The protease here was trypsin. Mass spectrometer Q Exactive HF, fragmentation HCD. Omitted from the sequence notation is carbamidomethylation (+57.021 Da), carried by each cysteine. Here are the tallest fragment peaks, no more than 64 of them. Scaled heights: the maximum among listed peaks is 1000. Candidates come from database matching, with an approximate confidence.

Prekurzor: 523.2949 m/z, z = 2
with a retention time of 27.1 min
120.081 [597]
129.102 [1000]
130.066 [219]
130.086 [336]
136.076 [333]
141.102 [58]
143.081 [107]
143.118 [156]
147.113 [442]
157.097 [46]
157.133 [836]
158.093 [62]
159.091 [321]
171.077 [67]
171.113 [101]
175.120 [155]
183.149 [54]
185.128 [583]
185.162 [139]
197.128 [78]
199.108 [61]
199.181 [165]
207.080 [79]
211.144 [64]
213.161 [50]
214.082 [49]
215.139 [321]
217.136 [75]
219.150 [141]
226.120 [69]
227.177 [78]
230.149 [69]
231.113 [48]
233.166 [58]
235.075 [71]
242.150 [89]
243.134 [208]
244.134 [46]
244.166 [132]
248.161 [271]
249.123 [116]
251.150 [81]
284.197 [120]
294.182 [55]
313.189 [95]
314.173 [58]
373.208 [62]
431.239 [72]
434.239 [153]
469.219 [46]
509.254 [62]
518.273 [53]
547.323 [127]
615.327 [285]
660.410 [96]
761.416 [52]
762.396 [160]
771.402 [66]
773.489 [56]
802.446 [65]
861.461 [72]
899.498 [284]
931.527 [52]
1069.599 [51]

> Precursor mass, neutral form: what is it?
The value is 1044.575 Da, the product of (m/z − 1.00728) and 2.

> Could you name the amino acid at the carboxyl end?
K, that is, lysine.

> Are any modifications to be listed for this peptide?
No, there is none to report.

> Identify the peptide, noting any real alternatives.
ALVFPSHFK
Conf.: high

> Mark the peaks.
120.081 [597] Imm-F
129.102 [1000] y1-H2O+
130.066 [219] ?
130.086 [336] y1-NH3+
136.076 [333] ?
141.102 [58] ?
143.081 [107] ?
143.118 [156] ?
147.113 [442] y1+
157.097 [46] ?
157.133 [836] a2+
158.093 [62] ?
159.091 [321] ?
171.077 [67] ?
171.113 [101] ?
175.120 [155] ?
183.149 [54] ?
185.128 [583] b2+
185.162 [139] ?
197.128 [78] ?
199.108 [61] ?
199.181 [165] ?
207.080 [79] ?
211.144 [64] ?
213.161 [50] ?
214.082 [49] ?
215.139 [321] ?
217.136 [75] ?
219.150 [141] ?
226.120 [69] ?
227.177 [78] ?
230.149 [69] ?
231.113 [48] ?
233.166 [58] ?
235.075 [71] ?
242.150 [89] ?
243.134 [208] ?
244.134 [46] ?
244.166 [132] ?
248.161 [271] ?
249.123 [116] ?
251.150 [81] ?
284.197 [120] b3+
294.182 [55] y2+
313.189 [95] ?
314.173 [58] ?
373.208 [62] ?
431.239 [72] y3+
434.239 [153] ?
469.219 [46] internal FPSH
509.254 [62] ?
518.273 [53] y4+
547.323 [127] ?
615.327 [285] y5+
660.410 [96] ?
761.416 [52] ?
762.396 [160] y6+
771.402 [66] ?
773.489 [56] ?
802.446 [65] ?
861.461 [72] y7+
899.498 [284] ?
931.527 [52] ?
1069.599 [51] ?
Likely also present: LEAAIGIPEEQLRK, charge 3, m/z 522.97; its peaks: 243.134: b2+, 314.173: b3+, 802.446: y6+, 899.498: y7+, 1069.599: y9+